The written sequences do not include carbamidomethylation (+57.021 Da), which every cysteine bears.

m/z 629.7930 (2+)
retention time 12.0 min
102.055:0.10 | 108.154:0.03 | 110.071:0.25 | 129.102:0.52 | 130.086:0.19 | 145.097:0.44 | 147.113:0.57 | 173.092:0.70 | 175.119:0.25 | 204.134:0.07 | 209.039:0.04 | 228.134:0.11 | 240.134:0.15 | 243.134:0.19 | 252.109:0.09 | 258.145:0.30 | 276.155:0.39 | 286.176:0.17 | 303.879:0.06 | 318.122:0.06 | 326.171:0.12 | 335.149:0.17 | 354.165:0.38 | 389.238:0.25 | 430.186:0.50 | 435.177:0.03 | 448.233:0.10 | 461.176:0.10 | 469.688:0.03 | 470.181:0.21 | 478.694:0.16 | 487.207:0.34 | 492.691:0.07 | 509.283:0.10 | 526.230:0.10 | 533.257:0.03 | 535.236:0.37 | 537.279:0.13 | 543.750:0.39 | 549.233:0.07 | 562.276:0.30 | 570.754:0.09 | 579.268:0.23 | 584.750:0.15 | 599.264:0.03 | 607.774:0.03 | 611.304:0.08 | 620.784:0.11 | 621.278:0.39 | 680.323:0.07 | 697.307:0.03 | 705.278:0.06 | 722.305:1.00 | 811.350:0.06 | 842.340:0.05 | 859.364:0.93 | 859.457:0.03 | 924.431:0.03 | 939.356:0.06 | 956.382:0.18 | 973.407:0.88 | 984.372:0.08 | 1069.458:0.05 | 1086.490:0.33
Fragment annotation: 175.12 [y1 +R], 335.15 [y2 +C], 448.23 [y3 +L], 562.28 [y4 +N], 722.31 [y5 +C], 859.36 [y6 +H], 430.19 [y6^2+], 973.41 [y7 +N], 487.21 [y7^2+], 1086.49 [y8 +L], 543.75 [y8^2+], 579.27 [y9^2+ +A], 173.09 [b2 +TA], 286.18 [b3 +L], 537.28 [b5 +NH], 697.31 [b6 +C], 811.35 [b7 +N], 924.43 [b8 +L], 318.12 [y2-NH3], 705.28 [y5-NH3], 842.34 [y6-NH3], 956.38 [y7-NH3], 478.69 [y7-NH3^2+], 1069.46 [y8-NH3], 535.24 [y8-NH3^2+], 570.75 [y9-NH3^2+], 145.10 [a2], 509.28 [a5], 620.78 [p-H2O^2+], 621.28 [p-NH3^2+], 228.13 [internal LN], 252.11 [internal NH], 110.07 [imm(H)]
Candidate: TALNHCNLCR
Est. probability: 99%
Mods: only the fixed ones
Theoretical neutral mass: 1257.5707 Da
Precursor error: +0.6 ppm
Bond coverage: 9 of 9
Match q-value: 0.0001
Protein match: Dynamin-like GTPase OPA1, mitochondrial (OPA1, O60313)
Location: 848-857
Taxon: Homo sapiens
Order taken from the database: none

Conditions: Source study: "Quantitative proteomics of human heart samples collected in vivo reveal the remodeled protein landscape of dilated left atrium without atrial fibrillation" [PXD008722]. organism=Homo sapiens. Experimental condition: material: right atrium biopsy; clinical group: mitral valve regurgitation; fraction: 5. Enzyme: trypsin. Tandem mass spectra were obtained on Q Exactive by means of HCD fragmentation.